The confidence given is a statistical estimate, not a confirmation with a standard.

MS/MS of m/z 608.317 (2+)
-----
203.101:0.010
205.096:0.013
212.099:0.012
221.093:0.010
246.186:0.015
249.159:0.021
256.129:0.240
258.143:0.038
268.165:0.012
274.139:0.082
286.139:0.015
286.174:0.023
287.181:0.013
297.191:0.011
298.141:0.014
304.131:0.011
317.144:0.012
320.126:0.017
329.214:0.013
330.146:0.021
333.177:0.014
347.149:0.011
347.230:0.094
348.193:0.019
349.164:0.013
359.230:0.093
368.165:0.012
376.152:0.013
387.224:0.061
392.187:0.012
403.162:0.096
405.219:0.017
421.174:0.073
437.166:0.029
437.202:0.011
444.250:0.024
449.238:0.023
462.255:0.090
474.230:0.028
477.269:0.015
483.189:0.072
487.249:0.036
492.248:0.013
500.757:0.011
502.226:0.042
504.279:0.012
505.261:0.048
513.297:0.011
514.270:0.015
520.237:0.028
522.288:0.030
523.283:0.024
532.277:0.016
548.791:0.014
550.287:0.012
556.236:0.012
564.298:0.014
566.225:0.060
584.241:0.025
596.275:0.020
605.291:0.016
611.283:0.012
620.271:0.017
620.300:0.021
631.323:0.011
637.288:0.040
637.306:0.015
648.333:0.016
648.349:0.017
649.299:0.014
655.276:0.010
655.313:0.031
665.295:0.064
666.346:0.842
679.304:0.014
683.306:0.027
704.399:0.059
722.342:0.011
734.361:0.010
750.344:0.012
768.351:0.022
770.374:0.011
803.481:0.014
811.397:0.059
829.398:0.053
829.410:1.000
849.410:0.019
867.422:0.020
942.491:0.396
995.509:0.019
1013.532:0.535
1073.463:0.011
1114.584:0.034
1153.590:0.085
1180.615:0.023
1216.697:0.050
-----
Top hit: TTALYGFDTVK (prob. 99%)
Modifications: none; Elemental formula: C56H86N12O18; Monoisotopic mass: 1214.6183 Da; Cleavages seen: 7 of 10; Protein's organism: Caulobacter vibrioides; Observed mass: 1214.619 Da
Annotation:
ion	m/z
b2	203.101
int GF	205.096
int YG	221.093
b3-H2O	256.129
int TAL-H2O	268.165
b3	274.139
int TAL	286.174
int GFD	320.126
y3-H2O	329.214
y3	347.230
int ALY	348.193
a4	359.230
b4	387.224
int GFDT	421.174
y4-H2O	444.250
int TALY	449.238
y4	462.255
int YGFD	483.189
b5-H2O	532.277
y10-H2O++	548.791
b5	550.287
y6-H2O	648.333
y6	666.346
y7-H2O	811.397
y7	829.410
y8	942.491
y9-H2O	995.509
y9	1013.532
y10	1114.584

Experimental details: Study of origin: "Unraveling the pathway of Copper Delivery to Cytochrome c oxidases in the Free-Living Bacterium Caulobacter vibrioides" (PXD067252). Source organism: Caulobacter vibrioides NA1000. The sample: strain: NA1000; material: whole cells. Peptides were produced with trypsin as the protease. For these measurements the instrument was timsTOF Pro.